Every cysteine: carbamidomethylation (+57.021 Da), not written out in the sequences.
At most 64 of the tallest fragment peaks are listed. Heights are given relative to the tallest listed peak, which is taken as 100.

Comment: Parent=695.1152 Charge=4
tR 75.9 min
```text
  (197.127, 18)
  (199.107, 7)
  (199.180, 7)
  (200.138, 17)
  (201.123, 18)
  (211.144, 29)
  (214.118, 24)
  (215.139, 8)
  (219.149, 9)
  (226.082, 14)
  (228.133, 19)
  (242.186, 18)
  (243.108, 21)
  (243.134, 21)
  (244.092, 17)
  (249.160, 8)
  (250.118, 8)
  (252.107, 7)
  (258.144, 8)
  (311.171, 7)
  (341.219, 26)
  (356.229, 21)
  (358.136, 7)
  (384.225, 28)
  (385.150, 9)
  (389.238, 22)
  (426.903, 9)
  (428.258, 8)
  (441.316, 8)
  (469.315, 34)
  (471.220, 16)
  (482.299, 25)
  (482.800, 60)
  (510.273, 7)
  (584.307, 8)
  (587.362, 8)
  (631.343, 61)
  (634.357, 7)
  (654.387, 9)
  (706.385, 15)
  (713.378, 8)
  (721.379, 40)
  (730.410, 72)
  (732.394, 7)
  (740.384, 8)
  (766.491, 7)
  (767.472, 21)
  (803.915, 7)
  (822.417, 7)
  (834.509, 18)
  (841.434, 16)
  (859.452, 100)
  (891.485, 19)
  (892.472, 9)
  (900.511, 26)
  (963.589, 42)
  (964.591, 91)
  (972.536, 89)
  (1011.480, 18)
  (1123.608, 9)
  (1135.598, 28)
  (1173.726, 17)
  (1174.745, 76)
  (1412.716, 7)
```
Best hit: LKNIPTVNENLENYYLEVNQLEK - 99%
Calculated monoisotopic mass: 2776.4283 Da | Mass error: +1.2 ppm | Order taken from the database: L1-K2, P5-V7, N8-N10, L11-E12, N19-Q20, L21-K23
Explained peaks:
242.186,b2
258.144,y2-H2O
356.229,b3
358.136,int. NEN
389.238,y3
441.316,a4
469.315,b4
471.220,int. NENL
631.343,y5
713.378,y6-NH3
730.410,y6
740.384,b13++
766.491,b7
841.434,y7-H2O
859.452,y7
972.536,y8
1123.608,b10
1135.598,y9
1412.716,y11
Probable second peptide in the scan: NVPLPVIAELPPK, charge 2, m/z 693.92; its peaks: b2 214.118, b3 311.171, y3 341.219, y6 654.387, y7 767.472, y9 963.589, y11 1173.726

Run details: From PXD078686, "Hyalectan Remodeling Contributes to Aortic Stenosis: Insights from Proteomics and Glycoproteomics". The specimen is from Homo sapiens. Conditions of this sample: material: aortic valve leaflet; extract: 4 M guanidine hydrochloride extract (core matrisome), deglycosylated. Proteins were digested with trypsin. MS instrument: Q Exactive HF | fragmentation: HCD.